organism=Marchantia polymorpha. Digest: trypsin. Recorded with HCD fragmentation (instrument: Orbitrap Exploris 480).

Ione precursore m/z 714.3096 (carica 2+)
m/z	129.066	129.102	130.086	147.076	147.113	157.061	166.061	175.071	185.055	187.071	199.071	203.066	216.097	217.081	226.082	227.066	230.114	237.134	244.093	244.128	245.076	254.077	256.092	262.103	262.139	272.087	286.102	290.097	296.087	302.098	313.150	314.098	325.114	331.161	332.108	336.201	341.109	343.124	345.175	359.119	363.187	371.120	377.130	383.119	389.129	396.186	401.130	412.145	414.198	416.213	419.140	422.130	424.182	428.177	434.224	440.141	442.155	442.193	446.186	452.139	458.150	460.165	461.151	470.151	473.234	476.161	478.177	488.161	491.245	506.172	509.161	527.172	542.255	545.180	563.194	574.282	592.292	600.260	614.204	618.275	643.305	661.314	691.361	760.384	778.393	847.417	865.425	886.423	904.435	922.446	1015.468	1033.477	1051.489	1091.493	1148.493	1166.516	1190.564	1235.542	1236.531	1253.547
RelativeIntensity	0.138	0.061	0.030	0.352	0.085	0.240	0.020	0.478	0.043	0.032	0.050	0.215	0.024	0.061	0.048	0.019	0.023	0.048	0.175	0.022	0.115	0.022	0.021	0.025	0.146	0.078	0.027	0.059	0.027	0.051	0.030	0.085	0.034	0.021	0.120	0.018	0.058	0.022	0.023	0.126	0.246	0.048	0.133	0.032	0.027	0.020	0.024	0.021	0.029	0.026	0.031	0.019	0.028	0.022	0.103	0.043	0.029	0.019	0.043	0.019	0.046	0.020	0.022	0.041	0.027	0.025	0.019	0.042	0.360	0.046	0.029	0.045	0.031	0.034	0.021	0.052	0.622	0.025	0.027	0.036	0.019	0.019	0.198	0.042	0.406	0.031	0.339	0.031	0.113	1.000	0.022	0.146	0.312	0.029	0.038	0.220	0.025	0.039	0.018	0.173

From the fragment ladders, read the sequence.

The precursor m/z of 714.3096 at charge 2+ translates to a neutral mass of 1426.605 Da.

y series read C-terminus first; origin at water plus a proton (19.018):
y1 147.113: +128.095 = K
y2 262.139: +115.026 = D
y3 363.187: +101.048 = T
y4 434.224: +71.037 = A
y5 491.245: +57.021 = G
y6 592.292: +101.047 = T
y7 691.361: +99.069 = V
y8 778.393: +87.032 = S
y9 865.425: +87.032 = S
y10 922.446: +57.021 = G
y11 1051.489: +129.043 = E
y12 1166.516: +115.027 = D
y13 1253.547: +87.031 = S
Step from the final y ion to the whole peptide (MH+): 174.06 = maybe S + S

b series, read from the N-terminus, starting from a proton (1.007):
b2 175.071: +174.064 = maybe S + S
b3 262.103: +87.032 = S
b4 377.130: +115.027 = D
b5 506.172: +129.042 = E
b6 563.194: +57.022 = G

These steps get as far as {174.064}SDEGSSVTGATDK, leaving the gaps open.

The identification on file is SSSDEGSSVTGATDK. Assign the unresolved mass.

174.064: SS, 174.064 by calculation
Its calculated mass is 1426.606 Da, and the precursor gives 1426.605.

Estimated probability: 99%
Fragment annotation: 129.066 internal GA; 129.102 y1-H2O; 130.086 y1-NH3; 147.076 a2; 147.113 y1; 157.061 b2-H2O; 175.071 b2; 185.055 internal SD-H2O; 187.071 internal EG; 199.071 internal TD-H2O; 203.066 internal SD; 217.081 internal TD; 227.066 internal DE-H2O; 230.114 internal TGA; 244.093 b3-H2O; 244.128 y2-H2O; 245.076 internal DE; 262.103 b3; 262.139 y2; 272.087 internal SSD-H2O; 290.097 internal SSD; 302.098 internal DEG; 314.098 internal SDE-H2O; 331.161 internal GSSV; 332.108 internal SDE; 345.175 y3-H2O; 359.119 b4-H2O; 363.187 y3; 377.130 b4; 389.129 internal SDEG; 416.213 y4-H2O; 419.140 internal SSDE; 434.224 y4; 473.234 y5-H2O; 478.177 a5; 488.161 b5-H2O; 491.245 y5; 506.172 b5; 545.180 b6-H2O; 563.194 b6; 574.282 y6-H2O; 592.292 y6; 618.275 y13-H2O²⁺; 691.361 y7; 760.384 y8-H2O; 778.393 y8; 847.417 y9-H2O; 865.425 y9; 904.435 y10-H2O; 922.446 y10; 1033.477 y11-H2O; 1051.489 y11; 1166.516 y12; 1235.542 y13-H2O; 1236.531 y13-NH3; 1253.547 y13